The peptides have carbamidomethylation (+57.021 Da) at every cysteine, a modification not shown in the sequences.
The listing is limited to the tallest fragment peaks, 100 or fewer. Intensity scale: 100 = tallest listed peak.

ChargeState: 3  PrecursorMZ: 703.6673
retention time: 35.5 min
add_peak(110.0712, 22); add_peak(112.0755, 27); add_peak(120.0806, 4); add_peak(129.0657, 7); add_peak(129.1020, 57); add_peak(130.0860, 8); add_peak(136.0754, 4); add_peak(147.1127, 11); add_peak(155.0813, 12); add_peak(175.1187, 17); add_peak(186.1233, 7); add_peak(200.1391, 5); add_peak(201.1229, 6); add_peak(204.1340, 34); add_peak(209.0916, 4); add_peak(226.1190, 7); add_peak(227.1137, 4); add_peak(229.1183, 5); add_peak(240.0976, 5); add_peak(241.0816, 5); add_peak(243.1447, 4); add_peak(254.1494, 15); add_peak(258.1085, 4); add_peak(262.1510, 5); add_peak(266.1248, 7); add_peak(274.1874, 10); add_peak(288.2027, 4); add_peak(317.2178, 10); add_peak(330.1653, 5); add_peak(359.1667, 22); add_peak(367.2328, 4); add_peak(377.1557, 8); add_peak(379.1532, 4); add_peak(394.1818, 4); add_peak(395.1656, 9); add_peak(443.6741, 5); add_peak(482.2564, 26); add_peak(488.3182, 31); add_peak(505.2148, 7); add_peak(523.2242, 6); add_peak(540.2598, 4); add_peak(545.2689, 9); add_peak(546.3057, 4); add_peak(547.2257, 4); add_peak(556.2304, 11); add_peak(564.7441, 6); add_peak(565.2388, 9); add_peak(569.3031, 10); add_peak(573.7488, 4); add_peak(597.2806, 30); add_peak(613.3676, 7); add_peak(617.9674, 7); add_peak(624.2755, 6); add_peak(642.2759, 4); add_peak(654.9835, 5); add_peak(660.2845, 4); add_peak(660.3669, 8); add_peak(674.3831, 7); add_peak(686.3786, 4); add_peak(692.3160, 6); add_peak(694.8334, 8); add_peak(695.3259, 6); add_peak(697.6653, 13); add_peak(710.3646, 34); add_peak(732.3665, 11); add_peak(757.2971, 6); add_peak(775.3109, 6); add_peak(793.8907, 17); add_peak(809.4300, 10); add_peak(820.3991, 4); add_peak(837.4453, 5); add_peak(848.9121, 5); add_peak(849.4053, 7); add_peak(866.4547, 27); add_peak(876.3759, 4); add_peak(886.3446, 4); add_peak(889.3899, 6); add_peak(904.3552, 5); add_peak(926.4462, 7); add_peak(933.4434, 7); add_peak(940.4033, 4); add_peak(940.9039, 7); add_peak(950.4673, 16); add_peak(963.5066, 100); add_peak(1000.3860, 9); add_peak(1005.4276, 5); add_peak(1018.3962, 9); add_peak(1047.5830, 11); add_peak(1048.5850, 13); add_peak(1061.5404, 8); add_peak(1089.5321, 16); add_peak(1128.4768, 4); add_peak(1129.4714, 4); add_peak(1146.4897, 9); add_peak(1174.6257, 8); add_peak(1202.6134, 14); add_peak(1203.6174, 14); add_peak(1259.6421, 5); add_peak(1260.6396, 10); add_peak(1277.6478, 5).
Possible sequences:
1) EQHQHDENKPGVIGSMFR (99%)
Chemical formula: C89H137N29O29S; Theoretical neutral mass: 2107.9858 Da; Error: -2.7 ppm; Explained intensity: 49%; Bond coverage: 14 of 17; Observed mass: 2107.980 Da; Order not shown by the fragments: E1-Q2, S15-F17
Peak identities:
| m/z | ion |
|---|---|
| 175.1187 | y1 |
| 540.2598 | y4 |
| 597.2806 | y5 |
| 710.3646 | y6 |
| 809.4300 | y7 |
| 866.4547 | y8 |
| 963.5066 | y9 |
| 482.2564 | y9^2 |
| 546.3057 | y10^2 |
| 793.8907 | y14^2 |
| 926.4462 | y16^2 |
| 617.9674 | y16^3 |
| 258.1085 | b2 |
| 395.1656 | b3 |
| 523.2242 | b4 |
| 660.2845 | b5 |
| 775.3109 | b6 |
| 904.3552 | b7 |
| 1018.3962 | b8 |
| 1146.4897 | b9 |
| 573.7488 | b9^2 |
| 848.9121 | y15-H2O^2 |
| 849.4053 | y15-NH3^2 |
| 240.0976 | b2-H2O |
| 241.0816 | b2-NH3 |
| 377.1557 | b3-H2O |
| 505.2148 | b4-H2O |
| 642.2759 | b5-H2O |
| 757.2971 | b6-H2O |
| 379.1532 | b6-H2O^2 |
| 886.3446 | b7-H2O |
| 443.6741 | b7-H2O^2 |
| 1000.3860 | b8-H2O |
| 1128.4768 | b9-H2O |
| 1129.4714 | b9-NH3 |
| 564.7441 | b9-H2O^2 |
| 565.2388 | b9-NH3^2 |
| 697.6653 | prec-H2O^3 |
| 155.0813 | internal PG |
| 243.1447 | internal NK |
| 254.1494 | internal PGV |
| 266.1248 | internal QH |
| 367.2328 | internal PGVI |
| 394.1818 | internal QHQ |
| 110.0712 | immonium H |
| 120.0806 | immonium F |

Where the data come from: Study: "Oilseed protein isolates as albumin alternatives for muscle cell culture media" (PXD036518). The protein sample was treated with trypsin for digestion. Instrument = Orbitrap Exploris 480; fragmentation = HCD.